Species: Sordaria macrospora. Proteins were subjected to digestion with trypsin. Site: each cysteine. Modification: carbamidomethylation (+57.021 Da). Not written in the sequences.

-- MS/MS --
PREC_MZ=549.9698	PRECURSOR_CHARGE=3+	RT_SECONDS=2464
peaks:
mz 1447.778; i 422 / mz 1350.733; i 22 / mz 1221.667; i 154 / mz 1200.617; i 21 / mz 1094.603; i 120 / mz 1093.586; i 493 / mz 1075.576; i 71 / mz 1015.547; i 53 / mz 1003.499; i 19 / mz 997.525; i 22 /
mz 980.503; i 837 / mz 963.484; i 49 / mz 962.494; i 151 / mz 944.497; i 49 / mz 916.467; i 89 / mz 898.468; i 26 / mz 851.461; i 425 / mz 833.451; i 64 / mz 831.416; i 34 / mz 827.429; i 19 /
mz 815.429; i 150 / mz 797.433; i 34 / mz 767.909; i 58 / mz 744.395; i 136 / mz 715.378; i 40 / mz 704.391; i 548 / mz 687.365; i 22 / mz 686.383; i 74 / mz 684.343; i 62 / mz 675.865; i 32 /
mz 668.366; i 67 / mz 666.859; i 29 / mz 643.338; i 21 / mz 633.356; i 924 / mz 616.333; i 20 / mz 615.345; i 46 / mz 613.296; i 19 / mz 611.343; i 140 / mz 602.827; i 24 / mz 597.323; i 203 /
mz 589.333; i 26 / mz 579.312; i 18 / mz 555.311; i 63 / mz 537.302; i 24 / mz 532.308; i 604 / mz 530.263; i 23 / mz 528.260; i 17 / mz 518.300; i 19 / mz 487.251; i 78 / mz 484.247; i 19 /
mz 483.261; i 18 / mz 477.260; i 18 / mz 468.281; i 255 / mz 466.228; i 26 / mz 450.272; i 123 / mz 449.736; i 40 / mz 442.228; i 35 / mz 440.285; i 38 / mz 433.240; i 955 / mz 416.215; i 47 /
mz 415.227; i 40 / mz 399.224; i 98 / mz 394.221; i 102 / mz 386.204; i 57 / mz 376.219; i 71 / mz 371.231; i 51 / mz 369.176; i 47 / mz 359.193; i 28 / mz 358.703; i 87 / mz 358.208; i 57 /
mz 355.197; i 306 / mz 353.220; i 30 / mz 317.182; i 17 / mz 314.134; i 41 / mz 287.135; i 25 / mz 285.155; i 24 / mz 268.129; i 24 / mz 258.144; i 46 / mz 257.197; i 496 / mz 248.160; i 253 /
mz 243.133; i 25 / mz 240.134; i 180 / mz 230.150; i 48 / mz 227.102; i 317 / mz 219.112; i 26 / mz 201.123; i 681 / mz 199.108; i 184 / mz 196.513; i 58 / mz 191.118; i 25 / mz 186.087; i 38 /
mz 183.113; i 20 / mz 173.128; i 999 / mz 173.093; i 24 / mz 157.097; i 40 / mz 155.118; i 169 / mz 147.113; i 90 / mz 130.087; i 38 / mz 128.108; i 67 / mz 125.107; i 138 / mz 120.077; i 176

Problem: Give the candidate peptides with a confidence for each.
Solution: {"LSPEKIEFATVGQTK": "very strong"}

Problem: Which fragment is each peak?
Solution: y1-NH3 (130.087), y1 (147.113), int(VG) (157.097), int(AT) (173.093), a2 (173.128), b2-H2O (183.113), int(GQ) (186.087), int(FA-CO) (191.118), int(PE-CO) (199.108), b2 (201.123), int(FA) (219.112), int(PE) (227.102), y2-H2O (230.150), int(IE) (243.133), y2 (248.160), y5-NH3++ (258.144), int(VGQ) (285.155), int(GQT) (287.135), int(SPE) (314.134), y6++ (317.182), int(EKI-H2O) (353.220), int(PEK) (355.197), y3-H2O (358.208), y3-NH3 (359.193), int(EKI) (371.231), y3 (376.219), int(TVGQ) (386.204), b7++ (399.224), y4-H2O (415.227), y4-NH3 (416.215), y4 (433.240), int(SPEK) (442.228), int(PEKI) (468.281), y13+++ (483.261), int(KIEF) (518.300), y5 (532.308), b5-H2O (537.302), b5 (555.311), int(PEKIE) (597.323), y11-NH3++ (602.827), y11++ (611.343), y6-H2O (615.345), y6-NH3 (616.333), y6 (633.356), y12-H2O++ (666.859), y12++ (675.865), y7-H2O (686.383), y7-NH3 (687.365), y7 (704.391), y13-H2O++ (715.378), int(PEKIEF) (744.395), y14++ (767.909), b7 (797.433), y8-H2O (833.451), y8 (851.461), b8 (944.497), y9-H2O (962.494), y9-NH3 (963.484), y9 (980.503), b9-H2O (997.525), b9 (1015.547), y10-H2O (1075.576), y10 (1093.586), y12 (1350.733), y13 (1447.778)